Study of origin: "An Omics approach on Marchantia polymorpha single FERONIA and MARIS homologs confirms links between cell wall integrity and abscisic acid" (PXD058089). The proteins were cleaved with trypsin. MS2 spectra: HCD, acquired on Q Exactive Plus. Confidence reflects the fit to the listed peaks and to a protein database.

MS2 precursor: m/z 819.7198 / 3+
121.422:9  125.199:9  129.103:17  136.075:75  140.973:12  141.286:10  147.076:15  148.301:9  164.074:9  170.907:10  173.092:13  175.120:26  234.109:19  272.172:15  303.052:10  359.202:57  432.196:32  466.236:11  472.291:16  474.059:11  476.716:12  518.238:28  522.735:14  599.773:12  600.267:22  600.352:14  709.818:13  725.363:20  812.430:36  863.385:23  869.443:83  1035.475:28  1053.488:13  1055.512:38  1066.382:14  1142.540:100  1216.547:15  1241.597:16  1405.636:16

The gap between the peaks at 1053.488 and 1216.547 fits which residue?
Gap 163.059: tyrosine (Y), residue mass 163.063.

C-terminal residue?
R = arginine.

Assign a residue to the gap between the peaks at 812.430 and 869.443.
Gap 57.013: glycine (G), residue mass 57.021.

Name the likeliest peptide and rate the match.
ATPGHTAGC[Carbamidomethyl]VTYVSGEGPDQISPR [confident, 99%]

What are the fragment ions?
136.075 [Y immonium]; 173.092 [b2]; 175.120 [y1]; 272.172 [y2]; 359.202 [y3]; 472.291 [y4]; 476.716 [b10^2]; 518.238 [b11-18^2]; 599.773 [b12-18^2]; 600.352 [y5]; 812.430 [y7]; 869.443 [y8]; 1035.475 [b11-18]; 1053.488 [b11]; 1055.512 [y10]; 1142.540 [y11]; 1216.547 [b12]; 1241.597 [y12]

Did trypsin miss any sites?
Zero.

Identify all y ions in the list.
y1, y2, y3, y4, y5, y7, y8, y10, y11 and y12.